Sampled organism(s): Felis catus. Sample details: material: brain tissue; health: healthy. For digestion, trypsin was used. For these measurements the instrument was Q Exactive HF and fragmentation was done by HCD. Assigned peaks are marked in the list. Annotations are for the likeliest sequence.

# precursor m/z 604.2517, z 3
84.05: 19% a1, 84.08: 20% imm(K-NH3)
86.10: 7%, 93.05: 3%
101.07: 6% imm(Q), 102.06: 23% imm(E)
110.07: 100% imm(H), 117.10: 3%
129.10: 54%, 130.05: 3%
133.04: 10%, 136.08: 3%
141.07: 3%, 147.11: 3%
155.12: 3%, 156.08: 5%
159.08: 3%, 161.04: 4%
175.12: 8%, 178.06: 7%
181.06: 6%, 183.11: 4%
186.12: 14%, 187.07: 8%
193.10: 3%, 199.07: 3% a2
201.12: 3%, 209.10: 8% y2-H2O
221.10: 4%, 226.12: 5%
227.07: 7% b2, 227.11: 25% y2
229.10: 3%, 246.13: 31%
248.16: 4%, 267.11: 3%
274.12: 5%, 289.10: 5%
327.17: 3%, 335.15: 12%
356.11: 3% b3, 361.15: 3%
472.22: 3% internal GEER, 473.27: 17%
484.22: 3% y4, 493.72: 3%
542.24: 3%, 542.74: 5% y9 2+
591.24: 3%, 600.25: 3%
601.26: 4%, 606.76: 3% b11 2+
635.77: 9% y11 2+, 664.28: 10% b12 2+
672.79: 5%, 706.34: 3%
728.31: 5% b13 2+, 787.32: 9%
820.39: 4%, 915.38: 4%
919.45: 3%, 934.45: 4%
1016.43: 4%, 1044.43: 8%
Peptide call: [Gln->pyro-Glu]-QDEGKGEEREADQEHA - 99%
PTMs: cyclisation to pyroglutamate on the N-terminus
Theoretical neutral mass: 1809.7402 Da
Mass error: -3.8 ppm
Bond coverage: 8 of 15
Taxon: Felis catus
Measured neutral mass: 1809.733 Da
Residues whose order the peaks leave open: Q1-D2, G4-K5, G6-E7, E8-A11, H15-A16